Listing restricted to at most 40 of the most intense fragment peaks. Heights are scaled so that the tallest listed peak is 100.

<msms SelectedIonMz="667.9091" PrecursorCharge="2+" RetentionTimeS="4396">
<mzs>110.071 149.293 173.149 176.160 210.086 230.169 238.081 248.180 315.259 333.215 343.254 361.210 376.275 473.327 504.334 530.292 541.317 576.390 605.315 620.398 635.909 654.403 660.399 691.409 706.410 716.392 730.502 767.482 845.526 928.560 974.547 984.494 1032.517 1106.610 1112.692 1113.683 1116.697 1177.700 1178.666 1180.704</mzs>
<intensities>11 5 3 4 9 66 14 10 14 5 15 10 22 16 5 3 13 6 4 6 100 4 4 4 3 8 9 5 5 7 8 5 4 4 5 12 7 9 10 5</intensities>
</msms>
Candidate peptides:
* [+229.1629]-LM[+15.9949]DLLQK[+229.1629]: secure, 98%
PTMs: a TMT 6/10/11-plex tag on the N-terminus, oxidation on M2 and a TMT 6/10/11-plex tag on K7
Elemental formula: C54[13C]8H109N11[15N]2O16S
Theoretical neutral mass: 1333.8045 Da
Precursor mass error: -0.6 ppm
Explained intensity: 60%
Neutral mass: 1333.804 Da
Residues the ladder does not order: none
Peaks accounted for: y1 = 376.275 | y2 = 504.334 | y4 = 730.502 | y5 = 845.526 | b1 = 343.254 | b3 = 605.315 | y6-CH4SO = 928.560 | y6-H2O = 974.547 | b3-CH4SO = 541.317 | b4-CH4SO = 654.403 | b5-CH4SO = 767.482 | a1 = 315.259 | prec-CH4SO++ = 635.909 | intact tag = 230.169

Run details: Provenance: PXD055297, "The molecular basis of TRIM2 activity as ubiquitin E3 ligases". Species listed for the study: Homo sapiens and Mus musculus. Recorded for this sample: method: TMT isobaric labelling, high pH reversed-phase fractionation, nanoLC-MS/MS DDA; fraction: fraction 7. Digested with trypsin. Fragmentation was done with HCD.